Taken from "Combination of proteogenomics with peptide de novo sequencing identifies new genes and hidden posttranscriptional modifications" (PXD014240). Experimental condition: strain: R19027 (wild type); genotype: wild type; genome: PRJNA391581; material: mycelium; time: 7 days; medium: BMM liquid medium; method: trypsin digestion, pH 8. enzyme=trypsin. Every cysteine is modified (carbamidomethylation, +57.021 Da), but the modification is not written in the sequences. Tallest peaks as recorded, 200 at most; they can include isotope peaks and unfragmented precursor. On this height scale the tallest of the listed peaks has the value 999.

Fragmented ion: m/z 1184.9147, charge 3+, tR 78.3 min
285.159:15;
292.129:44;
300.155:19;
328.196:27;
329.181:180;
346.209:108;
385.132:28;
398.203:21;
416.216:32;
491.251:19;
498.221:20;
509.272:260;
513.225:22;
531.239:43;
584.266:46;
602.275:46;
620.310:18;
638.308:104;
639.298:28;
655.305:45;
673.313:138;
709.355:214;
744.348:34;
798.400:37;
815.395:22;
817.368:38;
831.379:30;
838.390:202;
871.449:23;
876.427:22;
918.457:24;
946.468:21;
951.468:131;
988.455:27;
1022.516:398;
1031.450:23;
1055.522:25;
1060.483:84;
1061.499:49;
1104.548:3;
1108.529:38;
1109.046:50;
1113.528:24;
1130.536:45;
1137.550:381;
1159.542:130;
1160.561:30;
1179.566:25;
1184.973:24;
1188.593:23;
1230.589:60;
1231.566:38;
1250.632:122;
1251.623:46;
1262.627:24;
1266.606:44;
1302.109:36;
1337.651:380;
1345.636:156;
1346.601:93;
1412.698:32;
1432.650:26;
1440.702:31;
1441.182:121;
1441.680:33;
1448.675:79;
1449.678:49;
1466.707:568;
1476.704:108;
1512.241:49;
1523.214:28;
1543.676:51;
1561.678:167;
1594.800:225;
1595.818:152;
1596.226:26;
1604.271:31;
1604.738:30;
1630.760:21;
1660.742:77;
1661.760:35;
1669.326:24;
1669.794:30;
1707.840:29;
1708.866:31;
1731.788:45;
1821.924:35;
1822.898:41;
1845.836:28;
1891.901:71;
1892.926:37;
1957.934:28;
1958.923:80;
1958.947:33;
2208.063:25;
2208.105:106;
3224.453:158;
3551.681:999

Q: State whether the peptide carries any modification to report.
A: Negative.

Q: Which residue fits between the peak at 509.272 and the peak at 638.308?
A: The two peaks differ by 129.036; this matches glutamate (E), residue mass 129.043.

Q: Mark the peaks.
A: 346.209 -> y3 +QAK, 509.272 -> y4 +Y, 638.308 -> y5 +E, 709.355 -> y6 +A, 838.390 -> y7 +E, 951.468 -> y8 +L, 1022.516 -> y9 +A, 1137.550 -> y10 +D, 1250.632 -> y11 +L, 1337.651 -> y12 +S, 1466.707 -> y13 +E, 1594.800 -> y14 +K, 1821.924 -> y16 +NL, 2208.105 -> y20, 1104.548 -> y20 2+, 1440.702 -> y27 2+, 1669.326 -> y32 2+, 329.181 -> b3 +SQL, 416.216 -> b4 +S, 531.239 -> b5 +D, 602.275 -> b6 +A, 673.313 -> b7 +A, 817.368 -> b9 +GS, 1060.483 -> b11 +KD, 1159.542 -> b12 +V, 1230.589 -> b13 +A, 1345.636 -> b14 +D, 1432.650 -> b15 +S, 1561.678 -> b16 +E, 1660.742 -> b17 +V, 1731.788 -> b18 +A, 1845.836 -> b19 +N, 1958.923 -> b20 +L, 1108.529 -> b22 2+ +KE, 1604.271 -> b31 2+, 328.196 -> y3-H2O, 620.310 -> y5-H2O, 1448.675 -> y13-H2O, 1188.593 -> y22-H2O 2+, 398.203 -> b4-H2O, 513.225 -> b5-H2O, 584.266 -> b6-H2O, 655.305 -> b7-H2O, 1543.676 -> b16-H2O, 292.129 -> int YQ, 300.155 -> int EVA, 1449.678 -> y13-H2O isotope

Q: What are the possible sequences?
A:
#1 SQLSDAAGSKDVADSEVANLKESLDALEAEYQAK: secure